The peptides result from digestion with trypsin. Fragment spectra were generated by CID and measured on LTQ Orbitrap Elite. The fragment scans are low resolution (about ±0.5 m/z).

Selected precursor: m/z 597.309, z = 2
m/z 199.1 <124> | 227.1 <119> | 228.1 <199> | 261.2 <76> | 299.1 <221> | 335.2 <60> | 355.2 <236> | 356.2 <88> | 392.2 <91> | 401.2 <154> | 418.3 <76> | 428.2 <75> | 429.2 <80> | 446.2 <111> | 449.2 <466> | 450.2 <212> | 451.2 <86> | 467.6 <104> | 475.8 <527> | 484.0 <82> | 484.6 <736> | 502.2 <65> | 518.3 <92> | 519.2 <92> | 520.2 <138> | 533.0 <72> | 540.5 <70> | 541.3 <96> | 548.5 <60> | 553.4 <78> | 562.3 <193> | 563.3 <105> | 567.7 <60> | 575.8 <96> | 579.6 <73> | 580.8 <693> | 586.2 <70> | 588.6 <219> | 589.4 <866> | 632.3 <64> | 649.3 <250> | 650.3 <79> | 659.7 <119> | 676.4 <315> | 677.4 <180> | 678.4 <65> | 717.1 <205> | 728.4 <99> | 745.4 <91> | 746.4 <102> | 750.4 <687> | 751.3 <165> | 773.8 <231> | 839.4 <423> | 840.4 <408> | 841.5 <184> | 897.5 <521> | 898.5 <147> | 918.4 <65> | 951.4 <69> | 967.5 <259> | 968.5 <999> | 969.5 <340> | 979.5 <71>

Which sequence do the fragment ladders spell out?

Converting the precursor at m/z 597.309 (2+) to neutral mass gives 1192.603 Da.

y series | from C-terminus | start H2O + H+ (19.018):
y2 335.2: +316.2 = a gap, perhaps C(+57.02) + R
y3 449.2: +114.0 = N
y4 562.3: +113.1 = L/I
y5 676.4: +114.1 = N
y6 839.4: +163.0 = Y
y7 967.5: +128.1 = K/Q
Beyond the last y ion, up to the whole peptide (MH+): 226.1 = a gap, perhaps E + P, or L/I + L/I

With a proton (1.007) as the starting point, the b ladder from the N-terminus reads:
b2 227.1: +226.1 = a gap, perhaps E + P, or L/I + L/I
b3 355.2: +128.1 = K/Q
b4 518.3: +163.1 = Y
b5 632.3: +114.0 = N
b6 745.4: +113.1 = L/I
(MH+ - H2O) less the final b ion: 430.2 = a stretch that the mass alone does not identify

These steps get as far as [gap 226.1](K/Q)YNLN[gap 316.2], leaving the gaps open. L stands for leucine or isoleucine, which have the same mass.

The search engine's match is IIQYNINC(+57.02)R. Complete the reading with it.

- II: calculated 226.168, observed 226.1
- C(+57.02)R: calculated 316.132, observed 316.2
Its calculated mass is 1192.602 Da, and the precursor gives 1192.603.

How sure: 99%
Assignments:
- 227.1: b2
- 335.2: y2
- 355.2: b3
- 449.2: y3
- 484.6: y7++
- 518.3: b4
- 562.3: y4
- 632.3: b5
- 676.4: y5
- 677.4: y5 isotope
- 728.4: b6-NH3
- 745.4: b6
- 839.4: y6
- 967.5: y7